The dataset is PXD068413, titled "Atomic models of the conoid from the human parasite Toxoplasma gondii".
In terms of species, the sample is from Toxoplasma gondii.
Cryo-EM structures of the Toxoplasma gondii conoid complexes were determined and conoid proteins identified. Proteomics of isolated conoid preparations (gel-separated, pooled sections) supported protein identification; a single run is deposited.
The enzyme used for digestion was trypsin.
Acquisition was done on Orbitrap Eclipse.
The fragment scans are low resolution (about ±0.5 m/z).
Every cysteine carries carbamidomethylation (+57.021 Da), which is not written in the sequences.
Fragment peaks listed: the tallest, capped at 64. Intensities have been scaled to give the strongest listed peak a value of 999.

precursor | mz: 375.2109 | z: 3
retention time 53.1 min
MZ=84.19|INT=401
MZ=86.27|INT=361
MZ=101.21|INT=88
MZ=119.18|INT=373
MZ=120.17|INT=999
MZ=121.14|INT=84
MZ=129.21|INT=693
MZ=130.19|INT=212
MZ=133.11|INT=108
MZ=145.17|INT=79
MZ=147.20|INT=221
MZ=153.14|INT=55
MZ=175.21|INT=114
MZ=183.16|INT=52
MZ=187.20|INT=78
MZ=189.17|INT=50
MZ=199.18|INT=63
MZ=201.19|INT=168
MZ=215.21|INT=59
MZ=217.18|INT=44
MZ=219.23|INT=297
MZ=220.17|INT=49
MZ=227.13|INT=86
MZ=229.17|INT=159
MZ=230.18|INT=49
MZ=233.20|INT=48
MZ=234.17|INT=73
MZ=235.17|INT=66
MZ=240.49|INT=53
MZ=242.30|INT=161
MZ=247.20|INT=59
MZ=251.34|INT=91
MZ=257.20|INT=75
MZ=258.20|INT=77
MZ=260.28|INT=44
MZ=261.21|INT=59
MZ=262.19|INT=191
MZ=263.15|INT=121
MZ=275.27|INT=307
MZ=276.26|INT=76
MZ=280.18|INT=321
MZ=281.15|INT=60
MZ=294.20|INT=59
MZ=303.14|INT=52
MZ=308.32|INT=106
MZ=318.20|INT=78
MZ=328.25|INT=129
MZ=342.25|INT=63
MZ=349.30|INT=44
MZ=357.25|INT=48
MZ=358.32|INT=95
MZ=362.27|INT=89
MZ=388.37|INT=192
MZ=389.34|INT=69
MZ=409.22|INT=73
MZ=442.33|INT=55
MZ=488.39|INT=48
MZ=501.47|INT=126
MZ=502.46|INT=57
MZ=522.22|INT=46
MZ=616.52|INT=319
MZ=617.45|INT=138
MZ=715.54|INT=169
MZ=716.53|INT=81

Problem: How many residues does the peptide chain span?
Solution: 9 residues in total.

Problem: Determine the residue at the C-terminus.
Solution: Lysine, written K.

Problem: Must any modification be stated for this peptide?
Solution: The answer is no.

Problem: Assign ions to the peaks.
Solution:
immonium L/I: 86.27
immonium F: 120.17
y1-H2O: 129.21
y1: 147.20
a2: 234.17
y4(2+): 251.34
b2: 262.19
y2: 275.27
y6(2+): 358.32
y3: 388.37
y3 isotope: 389.34
b3: 409.22
y4: 501.47
y4 isotope: 502.46
y5: 616.52
y5 isotope: 617.45
y6: 715.54
y6 isotope: 716.53

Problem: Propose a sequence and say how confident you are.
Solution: TCFVDLLKK
How sure: 99%
Alternatives: none